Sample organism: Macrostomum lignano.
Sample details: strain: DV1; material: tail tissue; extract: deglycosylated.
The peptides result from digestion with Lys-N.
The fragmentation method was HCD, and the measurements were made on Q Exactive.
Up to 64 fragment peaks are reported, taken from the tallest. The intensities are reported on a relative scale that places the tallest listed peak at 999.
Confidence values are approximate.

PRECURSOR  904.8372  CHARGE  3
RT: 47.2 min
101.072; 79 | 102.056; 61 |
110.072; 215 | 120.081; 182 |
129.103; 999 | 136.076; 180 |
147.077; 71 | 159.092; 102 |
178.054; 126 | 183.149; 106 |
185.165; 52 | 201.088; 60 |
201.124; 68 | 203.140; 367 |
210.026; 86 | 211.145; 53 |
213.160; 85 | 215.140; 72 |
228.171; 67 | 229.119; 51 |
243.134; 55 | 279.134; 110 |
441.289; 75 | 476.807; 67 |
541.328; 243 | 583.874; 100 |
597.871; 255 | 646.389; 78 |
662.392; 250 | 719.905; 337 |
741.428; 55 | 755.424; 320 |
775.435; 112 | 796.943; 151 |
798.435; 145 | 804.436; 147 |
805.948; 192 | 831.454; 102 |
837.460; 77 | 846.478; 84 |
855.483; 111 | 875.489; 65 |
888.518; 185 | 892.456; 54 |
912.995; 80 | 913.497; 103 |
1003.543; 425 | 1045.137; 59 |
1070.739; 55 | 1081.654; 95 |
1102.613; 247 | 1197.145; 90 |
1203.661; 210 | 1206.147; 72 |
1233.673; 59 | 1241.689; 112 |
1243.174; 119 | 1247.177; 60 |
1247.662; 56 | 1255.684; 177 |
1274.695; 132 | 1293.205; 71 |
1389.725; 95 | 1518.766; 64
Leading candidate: KVKQRLQAELEDATVDLERSTVLA 0.99
Modified residues: none
Theoretical neutral mass: 2711.4818 Da
Intensity explained: 62%
Observed mass: 2711.490 Da
Termini: one end was not made by the enzyme
Stretches of unproven order: K1-V2, K3-Q7, R19-T21, L23-A24
Identified fragments: 203.140: y(2); 646.389: y(6); 775.435: y(7); 888.518: y(8); 1003.543: y(9); 1102.613: y(10); 1203.661: y(11); 1274.695: y(12); 1389.725: y(13); 1518.766: y(14); 1243.174: y(22)²⁺; 228.171: b(2); 441.289: b(7)²⁺; 476.807: b(8)²⁺; 1081.654: b(9); 541.328: b(9)²⁺; 597.871: b(10)²⁺; 662.392: b(11)²⁺; 719.905: b(12)²⁺; 755.424: b(13)²⁺; 805.948: b(14)²⁺; 855.483: b(15)²⁺; 912.995: b(16)²⁺; 1206.147: b(21)²⁺; 1255.684: b(22)²⁺; 211.145: b(2)-NH3; 796.943: b(14)-H2O²⁺; 846.478: b(15)-H2O²⁺; 1197.145: b(21)-H2O²⁺; 1247.177: b(22)-NH3²⁺; 185.165: internal-VL-CO; 201.088: internal-AE; 201.124: internal-TV; 213.160: internal-VL; 215.140: internal-EL-CO; 229.119: internal-DL; 243.134: internal-EL; 101.072: Q immonium; 102.056: E immonium; 913.497: b(16)²⁺+i